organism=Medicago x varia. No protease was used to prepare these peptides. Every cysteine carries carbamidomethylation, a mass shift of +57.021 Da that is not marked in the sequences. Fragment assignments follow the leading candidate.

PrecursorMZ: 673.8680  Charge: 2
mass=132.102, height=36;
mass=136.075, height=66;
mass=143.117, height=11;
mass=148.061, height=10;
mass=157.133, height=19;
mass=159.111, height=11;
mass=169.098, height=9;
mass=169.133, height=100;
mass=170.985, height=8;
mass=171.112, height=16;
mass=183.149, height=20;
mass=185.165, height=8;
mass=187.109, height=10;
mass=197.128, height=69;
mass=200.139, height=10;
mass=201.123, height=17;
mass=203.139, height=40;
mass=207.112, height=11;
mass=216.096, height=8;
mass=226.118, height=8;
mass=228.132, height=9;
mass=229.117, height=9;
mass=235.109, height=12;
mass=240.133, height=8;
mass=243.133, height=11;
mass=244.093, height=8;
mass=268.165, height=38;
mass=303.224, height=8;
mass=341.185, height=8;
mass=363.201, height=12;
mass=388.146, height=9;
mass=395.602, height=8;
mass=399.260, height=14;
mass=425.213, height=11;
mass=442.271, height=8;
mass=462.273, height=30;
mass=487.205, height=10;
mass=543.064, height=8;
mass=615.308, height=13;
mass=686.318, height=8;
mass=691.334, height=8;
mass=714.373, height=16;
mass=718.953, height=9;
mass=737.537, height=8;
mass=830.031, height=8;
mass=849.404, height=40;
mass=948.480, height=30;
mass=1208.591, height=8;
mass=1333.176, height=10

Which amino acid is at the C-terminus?
Residue: leucine or isoleucine (L/I).

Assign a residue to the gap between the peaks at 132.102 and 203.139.
With a residue mass of 71.037, alanine (A) matches the gap of 71.037.

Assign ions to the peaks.
132.102 y1 +L
203.139 y2 +A
399.260 y4 +PV
235.109 b2 +YA
363.201 b3 +K
462.273 b4 +V
849.404 b8
425.213 b8^2+
948.480 b9 +V
207.112 a2
268.165 PVA internal
388.146 SQGD internal
136.075 immonium Y

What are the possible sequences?
YAKVSQGDVPVAL, 0.99

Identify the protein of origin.
mitochondrial processing peptidase (25498184, A0A072TYG3, Medicago truncatula), residues 183 to 195.

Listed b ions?
b2, b3, b4, b8 and b9.